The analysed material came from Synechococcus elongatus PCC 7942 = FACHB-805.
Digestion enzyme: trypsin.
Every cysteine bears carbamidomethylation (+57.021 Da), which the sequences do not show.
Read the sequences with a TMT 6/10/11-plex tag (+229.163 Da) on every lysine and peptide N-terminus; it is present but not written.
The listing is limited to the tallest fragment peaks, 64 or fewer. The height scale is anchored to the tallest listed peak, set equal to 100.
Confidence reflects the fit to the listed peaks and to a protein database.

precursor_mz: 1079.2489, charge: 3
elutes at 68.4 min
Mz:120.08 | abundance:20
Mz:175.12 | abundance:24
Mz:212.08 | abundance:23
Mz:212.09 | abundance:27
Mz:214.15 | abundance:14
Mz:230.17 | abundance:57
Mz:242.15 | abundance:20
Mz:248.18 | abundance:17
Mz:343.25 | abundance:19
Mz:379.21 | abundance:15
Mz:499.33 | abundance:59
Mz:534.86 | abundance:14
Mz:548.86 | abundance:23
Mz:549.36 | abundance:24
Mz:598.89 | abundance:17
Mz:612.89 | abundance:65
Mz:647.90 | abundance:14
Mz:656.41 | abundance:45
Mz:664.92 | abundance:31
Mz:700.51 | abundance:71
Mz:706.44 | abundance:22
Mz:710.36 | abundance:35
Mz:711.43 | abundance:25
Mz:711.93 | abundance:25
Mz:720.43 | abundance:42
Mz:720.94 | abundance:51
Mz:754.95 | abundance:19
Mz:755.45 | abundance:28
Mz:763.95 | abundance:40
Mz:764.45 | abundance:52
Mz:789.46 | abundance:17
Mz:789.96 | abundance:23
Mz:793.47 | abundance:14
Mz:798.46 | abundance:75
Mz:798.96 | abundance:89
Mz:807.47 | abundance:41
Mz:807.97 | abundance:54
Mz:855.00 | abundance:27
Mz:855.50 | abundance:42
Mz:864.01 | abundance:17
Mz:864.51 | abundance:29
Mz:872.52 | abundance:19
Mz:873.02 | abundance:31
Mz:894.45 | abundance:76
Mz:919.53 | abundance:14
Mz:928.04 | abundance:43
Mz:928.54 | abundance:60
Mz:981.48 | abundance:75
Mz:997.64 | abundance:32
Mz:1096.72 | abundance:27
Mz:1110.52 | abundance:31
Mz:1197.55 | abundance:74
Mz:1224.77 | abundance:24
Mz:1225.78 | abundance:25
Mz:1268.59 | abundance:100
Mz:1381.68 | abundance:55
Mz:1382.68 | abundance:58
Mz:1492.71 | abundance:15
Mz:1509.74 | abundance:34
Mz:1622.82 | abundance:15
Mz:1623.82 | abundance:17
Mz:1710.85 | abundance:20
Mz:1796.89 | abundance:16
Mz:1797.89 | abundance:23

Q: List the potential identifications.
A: LKPAEVQSQSSLQLASESPSPSFFGR - 99%

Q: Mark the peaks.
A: 120.08 immonium F, 175.12 y1, 214.15 int(LQ-CO), 230.17 cleaved tag, 242.15 int(LQ), 343.25 b1, 379.21 y3, 499.33 b5 2+, 548.86 b6 2+, 549.36 b6 2+ 13C, 612.89 b7 2+, 656.41 b8 2+, 700.51 b2, 710.36 y6, 711.43 b9-H2O 2+, 711.93 b9-H2O 2+ 13C, 720.43 b9 2+, 720.94 b9 2+ 13C, 754.95 b10-H2O 2+, 755.45 b10-NH3 2+, 763.95 b10 2+, 764.45 b10 2+ 13C, 798.46 b11-H2O 2+, 798.96 b11-H2O 2+ 13C, 807.47 b11 2+, 807.97 b11 2+ 13C, 855.00 b12-H2O 2+, 855.50 b12-NH3 2+, 864.01 b12 2+, 864.51 b12 2+ 13C, 894.45 y8, 919.53 b13-NH3 2+, 928.04 b13 2+, 928.54 b13 2+ 13C, 981.48 y9, 997.64 b5, 1096.72 b6, 1110.52 y10, 1197.55 y11, 1224.77 b7, 1225.78 b7 13C, 1268.59 y12, 1381.68 y13, 1382.68 y13 13C, 1492.71 y14-NH3, 1509.74 y14, 1622.82 y15, 1623.82 y15 13C, 1796.89 y17, 1797.89 y17 13C

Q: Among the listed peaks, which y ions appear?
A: y1, y3, y6, y8, y9, y10, y11, y12, y13, y14, y15 and y17.

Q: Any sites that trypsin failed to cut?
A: None present.

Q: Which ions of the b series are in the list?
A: b1, b2, b5, b6, b7, b8, b9, b10, b11, b12 and b13.